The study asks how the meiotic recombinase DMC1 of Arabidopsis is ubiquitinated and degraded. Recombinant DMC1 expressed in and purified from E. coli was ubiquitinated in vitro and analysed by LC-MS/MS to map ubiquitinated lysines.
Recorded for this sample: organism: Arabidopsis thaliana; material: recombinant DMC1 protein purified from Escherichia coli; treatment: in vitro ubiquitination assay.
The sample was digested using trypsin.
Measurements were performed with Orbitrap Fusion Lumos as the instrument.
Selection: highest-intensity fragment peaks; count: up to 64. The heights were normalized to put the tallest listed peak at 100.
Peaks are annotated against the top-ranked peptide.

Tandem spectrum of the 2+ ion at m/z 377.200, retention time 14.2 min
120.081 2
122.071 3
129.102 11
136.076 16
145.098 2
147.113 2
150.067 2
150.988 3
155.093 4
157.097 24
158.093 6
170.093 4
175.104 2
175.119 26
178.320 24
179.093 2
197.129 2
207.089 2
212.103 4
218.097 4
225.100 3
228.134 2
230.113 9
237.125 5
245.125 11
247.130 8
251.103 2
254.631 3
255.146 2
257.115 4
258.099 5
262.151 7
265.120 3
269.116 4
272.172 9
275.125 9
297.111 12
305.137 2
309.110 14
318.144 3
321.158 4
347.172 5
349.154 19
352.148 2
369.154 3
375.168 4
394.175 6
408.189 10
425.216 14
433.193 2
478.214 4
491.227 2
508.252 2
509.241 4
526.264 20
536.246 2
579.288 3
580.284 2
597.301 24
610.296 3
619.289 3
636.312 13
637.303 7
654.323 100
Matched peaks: 175.119: y1, 262.151: y2, 425.216: y3, 526.264: y4, 597.301: y5, 654.323: y6, 157.097: b2, 228.134: b3, 158.093: y1-NH3, 245.125: y2-NH3, 408.189: y3-NH3, 508.252: y4-H2O, 509.241: y4-NH3, 254.631: y4-H2O++, 636.312: y6-H2O, 637.303: y6-NH3, 129.102: a2, 212.103: GAT-H2O internal, 230.113: GAT internal, 237.125: TY-CO internal, 251.103: YS internal, 265.120: TY internal, 136.076: imm Y
Potential peptides:
* VGATYSR: 99%
Elemental formula: C32H52N10O11
Calculated monoisotopic mass: 752.3817 Da
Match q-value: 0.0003
Neutral mass: 752.385 Da
Residues whose order the peaks leave open: none